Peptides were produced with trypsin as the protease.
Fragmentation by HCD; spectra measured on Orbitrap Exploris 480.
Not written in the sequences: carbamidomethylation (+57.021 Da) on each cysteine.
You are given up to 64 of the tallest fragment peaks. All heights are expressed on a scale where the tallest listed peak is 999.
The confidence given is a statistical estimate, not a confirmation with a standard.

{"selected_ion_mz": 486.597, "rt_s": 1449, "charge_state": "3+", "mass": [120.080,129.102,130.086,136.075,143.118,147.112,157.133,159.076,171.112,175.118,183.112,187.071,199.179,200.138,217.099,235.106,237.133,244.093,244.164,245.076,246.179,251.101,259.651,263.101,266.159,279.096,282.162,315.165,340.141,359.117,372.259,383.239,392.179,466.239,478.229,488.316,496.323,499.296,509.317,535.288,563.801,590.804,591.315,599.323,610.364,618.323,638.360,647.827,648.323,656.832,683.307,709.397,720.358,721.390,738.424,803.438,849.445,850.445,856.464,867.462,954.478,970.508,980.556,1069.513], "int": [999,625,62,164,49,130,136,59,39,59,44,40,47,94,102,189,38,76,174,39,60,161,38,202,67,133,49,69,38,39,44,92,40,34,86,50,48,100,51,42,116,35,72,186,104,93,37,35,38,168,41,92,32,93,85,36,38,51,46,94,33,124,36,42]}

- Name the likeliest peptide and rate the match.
  AKDYLEQNLHVK - very high, 99%

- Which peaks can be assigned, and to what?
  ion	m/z
y1-H2O	129.10
immonium Y	136.08
y1	147.11
y9-NH3++	563.80
y5	610.36
y7	867.46
b2	200.14
y6-NH3	721.39
y3	383.24
b4	478.23
y6	738.42
b5	591.32
b3	315.17
y1-NH3	130.09
y2	246.18
y7-NH3	850.45
y4	496.32
b2-NH3	183.11
internal DYL	392.18
y7-H2O	849.45
b11-NH3++ 13C	648.32
y8	980.56
b11-NH3++	647.83
b6	720.36

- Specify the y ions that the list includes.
  y1, y2, y3, y4, y5, y6, y7 and y8.

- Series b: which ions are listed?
  b2, b3, b4, b5 and b6.

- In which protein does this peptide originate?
  Kinetochore protein ndc-80 (ndc-80, Q17635), residues 289 to 300.